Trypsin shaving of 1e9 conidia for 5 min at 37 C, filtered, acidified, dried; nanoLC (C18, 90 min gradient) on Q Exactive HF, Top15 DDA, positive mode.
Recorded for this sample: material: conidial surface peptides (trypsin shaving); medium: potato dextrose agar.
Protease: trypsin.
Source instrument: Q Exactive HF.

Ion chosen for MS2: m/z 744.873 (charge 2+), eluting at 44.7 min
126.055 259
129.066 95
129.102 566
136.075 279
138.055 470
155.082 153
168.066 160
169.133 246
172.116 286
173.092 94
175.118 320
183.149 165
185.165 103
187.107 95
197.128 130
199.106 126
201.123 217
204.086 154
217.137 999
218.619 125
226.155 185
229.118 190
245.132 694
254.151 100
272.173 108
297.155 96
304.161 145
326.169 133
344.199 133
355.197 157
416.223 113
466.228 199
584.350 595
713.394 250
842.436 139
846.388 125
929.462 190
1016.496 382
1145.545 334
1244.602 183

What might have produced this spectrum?
MLVESSEEPAQLR (prob. 0.99)

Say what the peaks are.
  175.12 y_1
  584.35 y_5
  713.39 y_6
  842.44 y_7
  929.46 y_8
  1016.50 y_9
  1145.55 y_10
  1244.60 y_11
  245.13 b_2
  344.20 b_3
  217.14 a_2
  201.12 VE-CO internal
  229.12 VE internal
  297.16 PAQ internal

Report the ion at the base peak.
It is a_2 at m/z 217.137: the first 2 residues (ML), charge 1+, minus CO.

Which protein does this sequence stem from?
Pyrroline-5-carboxylate reductase (ALT_7277, A0AAN4PT99, Aspergillus lentulus), residues 225 to 237; it is shared, with other genes numbering 3.